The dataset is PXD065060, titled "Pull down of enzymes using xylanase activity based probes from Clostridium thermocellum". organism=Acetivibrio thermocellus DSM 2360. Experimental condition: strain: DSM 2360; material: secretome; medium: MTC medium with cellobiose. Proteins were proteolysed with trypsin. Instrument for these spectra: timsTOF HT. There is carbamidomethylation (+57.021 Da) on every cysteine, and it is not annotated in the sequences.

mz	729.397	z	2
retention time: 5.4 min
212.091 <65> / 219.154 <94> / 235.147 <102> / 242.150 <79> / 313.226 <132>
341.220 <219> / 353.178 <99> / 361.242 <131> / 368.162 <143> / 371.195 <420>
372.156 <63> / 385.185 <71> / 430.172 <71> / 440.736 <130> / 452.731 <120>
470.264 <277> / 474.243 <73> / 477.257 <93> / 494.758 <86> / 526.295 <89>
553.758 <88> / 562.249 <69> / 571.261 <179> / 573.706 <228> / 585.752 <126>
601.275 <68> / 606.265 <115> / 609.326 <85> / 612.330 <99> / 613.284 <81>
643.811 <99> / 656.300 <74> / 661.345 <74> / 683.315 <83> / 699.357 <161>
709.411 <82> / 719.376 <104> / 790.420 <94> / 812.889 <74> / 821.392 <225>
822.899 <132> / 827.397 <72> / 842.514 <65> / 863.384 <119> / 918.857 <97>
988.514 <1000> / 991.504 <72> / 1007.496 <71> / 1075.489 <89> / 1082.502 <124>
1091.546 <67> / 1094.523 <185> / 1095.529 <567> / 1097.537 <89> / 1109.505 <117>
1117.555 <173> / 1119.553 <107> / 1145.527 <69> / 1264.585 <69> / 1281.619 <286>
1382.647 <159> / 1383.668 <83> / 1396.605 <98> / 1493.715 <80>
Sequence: AVAVEPTACPTLTK 0.90
PTMs: only the fixed ones | Intensity explained: 28% | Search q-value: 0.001 | Measured neutral mass: 1456.779 Da
Peaks accounted for:
242.150: b3
313.226: a4
341.220: b4
361.242: y3
430.172: internal-PTAC
470.264: b5
494.758: y9 2+
719.376: y6
790.420: y7
988.514: y9
1097.537: b11
1117.555: y10